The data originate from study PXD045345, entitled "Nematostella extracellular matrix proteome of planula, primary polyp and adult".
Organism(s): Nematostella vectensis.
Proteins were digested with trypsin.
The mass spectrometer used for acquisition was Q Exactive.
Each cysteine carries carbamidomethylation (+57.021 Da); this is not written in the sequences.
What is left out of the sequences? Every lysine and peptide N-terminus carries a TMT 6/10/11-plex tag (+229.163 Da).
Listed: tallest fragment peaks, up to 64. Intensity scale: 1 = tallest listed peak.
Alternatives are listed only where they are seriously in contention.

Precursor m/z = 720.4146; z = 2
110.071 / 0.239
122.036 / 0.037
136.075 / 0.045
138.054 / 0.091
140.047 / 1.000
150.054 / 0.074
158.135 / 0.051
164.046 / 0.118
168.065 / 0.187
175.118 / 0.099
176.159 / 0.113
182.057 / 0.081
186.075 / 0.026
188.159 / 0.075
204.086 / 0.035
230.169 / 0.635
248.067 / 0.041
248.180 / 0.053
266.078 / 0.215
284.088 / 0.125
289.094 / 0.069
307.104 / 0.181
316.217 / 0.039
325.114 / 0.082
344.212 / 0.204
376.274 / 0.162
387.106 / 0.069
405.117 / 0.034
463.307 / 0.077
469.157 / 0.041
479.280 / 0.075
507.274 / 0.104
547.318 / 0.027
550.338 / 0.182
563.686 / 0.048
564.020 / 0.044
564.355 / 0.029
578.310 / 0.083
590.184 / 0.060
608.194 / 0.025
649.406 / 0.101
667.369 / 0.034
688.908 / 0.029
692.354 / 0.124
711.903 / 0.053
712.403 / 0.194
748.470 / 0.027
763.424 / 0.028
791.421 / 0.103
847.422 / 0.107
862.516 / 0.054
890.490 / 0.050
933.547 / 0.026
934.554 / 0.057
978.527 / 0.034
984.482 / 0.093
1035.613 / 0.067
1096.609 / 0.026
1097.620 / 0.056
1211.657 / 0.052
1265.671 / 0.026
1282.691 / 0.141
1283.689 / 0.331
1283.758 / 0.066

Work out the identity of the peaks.
y1 376.274, y2 463.307, y3 550.338, y4 649.406, y5 748.470, y6 862.516, y7 933.547, y8 1096.609, b1 344.212, b2 507.274, b3 578.310, b4 692.354, b5 791.421, b6 890.490, a1 316.217, a2 479.280, a5 763.424, parent-17^2 711.903, Imm-Y 136.075, intact tag 230.169

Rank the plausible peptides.
NYANVVSSK, 0.99

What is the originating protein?
Retinol dehydrogenase 8-like (NEMVEDRAFT_v1g91483, A7RSA6), residues 261 to 269.

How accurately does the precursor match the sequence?
theoretical_mz=720.4166; error=-2.7 ppm.

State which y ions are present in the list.
y1, y2, y3, y4, y5, y6, y7 and y8.